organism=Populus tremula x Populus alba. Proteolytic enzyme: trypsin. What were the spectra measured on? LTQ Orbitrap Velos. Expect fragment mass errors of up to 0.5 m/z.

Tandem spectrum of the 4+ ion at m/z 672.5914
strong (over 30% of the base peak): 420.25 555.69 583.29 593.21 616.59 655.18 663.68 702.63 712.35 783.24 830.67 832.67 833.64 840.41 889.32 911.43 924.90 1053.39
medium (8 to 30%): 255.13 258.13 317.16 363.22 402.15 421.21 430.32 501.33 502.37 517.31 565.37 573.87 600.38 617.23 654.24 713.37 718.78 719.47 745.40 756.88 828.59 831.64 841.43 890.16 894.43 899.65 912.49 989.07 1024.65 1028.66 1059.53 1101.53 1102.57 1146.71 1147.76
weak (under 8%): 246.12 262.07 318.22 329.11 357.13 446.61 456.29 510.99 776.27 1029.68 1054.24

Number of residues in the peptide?
25 residues.

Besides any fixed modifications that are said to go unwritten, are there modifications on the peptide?
No, none to report.

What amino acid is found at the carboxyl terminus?
Arginine [R].

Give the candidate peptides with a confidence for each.
VVHYGHVVEAGSSLEVIAQEYGTSR [secure]

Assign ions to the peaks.
262.07 is y2 +SR; 363.22 is y3 +T; 420.25 is y4 +G; 583.29 is y5 +Y; 712.35 is y6 +E; 840.41 is y7 +Q; 911.43 is y8 +A; 456.29 is y8++; 1024.65 is y9 +I; 830.67 is y23+++; 446.61 is b8++; 510.99 is b9++ +E; 783.24 is b15++; 832.67 is b16++ +V; 555.69 is b16+++; 889.32 is b17++ +I; 593.21 is b17+++; 924.90 is b18++ +A; 1053.39 is b20++ +QE; 702.63 is b20+++; 756.88 is b21+++ +Y; 402.15 is y4-H2O; 565.37 is y5-H2O; 894.43 is y8-NH3; 421.21 is y4 isotope; 713.37 is y6 isotope; 841.43 is y7 isotope; 912.49 is y8 isotope